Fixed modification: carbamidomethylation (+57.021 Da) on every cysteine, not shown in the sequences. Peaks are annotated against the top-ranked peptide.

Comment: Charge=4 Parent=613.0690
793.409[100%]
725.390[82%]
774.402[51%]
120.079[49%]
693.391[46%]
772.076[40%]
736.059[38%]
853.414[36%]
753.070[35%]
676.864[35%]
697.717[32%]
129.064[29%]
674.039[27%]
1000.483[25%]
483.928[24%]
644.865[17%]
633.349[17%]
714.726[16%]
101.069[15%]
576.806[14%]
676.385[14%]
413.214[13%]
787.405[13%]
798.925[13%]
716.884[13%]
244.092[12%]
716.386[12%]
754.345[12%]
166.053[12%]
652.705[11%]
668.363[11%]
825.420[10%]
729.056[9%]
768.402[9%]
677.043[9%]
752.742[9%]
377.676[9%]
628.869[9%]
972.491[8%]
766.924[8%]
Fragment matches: 793.41 [y22^3+] | 725.39 [y13^2+] | 774.40 [y21^3+] | 120.08 [imm(F)] | 693.39 [y13-CH4SO^2+] | 736.06 [y20^3+] | 853.41 [b9] | 676.86 [y12^2+] | 697.72 [y19^3+] | 129.06 [b2] | 674.04 [y18^3+] | 1000.48 [b10] | 483.93 [y13^3+] | 644.87 [y12-CH4SO^2+] | 633.35 [y11^2+] | 101.07 [a2] | 576.81 [y10^2+] | 798.93 [y14^2+] | 716.88 [y13-H2O^2+ iso1] | 244.09 [b3] | 716.39 [y13-H2O^2+] | 754.35 [b8] | 166.05 [y1] | 825.42 [a9] | 729.06 [b21^3+] | 377.68 [b8^2+] | 972.49 [a10] | 766.92 [y14-CH4SO^2+]
Proposed peptide: AGDDAPRAVFPSIVGRPRHQGVM(ox)
Estimated probability: 98%
Mods: oxidation on M23
Formula: C105H169N35O31S
Cleavages seen: 13 of 22
Observed mass: 2448.247 Da

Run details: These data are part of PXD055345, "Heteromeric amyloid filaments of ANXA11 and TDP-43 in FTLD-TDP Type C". Source organism: Homo sapiens. Experimental condition: material: prefrontal cortex, sarkosyl-insoluble filament extract; clinical group: FTLD-TDP type C; extract: sarkosyl-insoluble, chymotrypsin digest; fraction: 2. Digestion: chymotrypsin. Measured on Q Exactive Plus (HCD).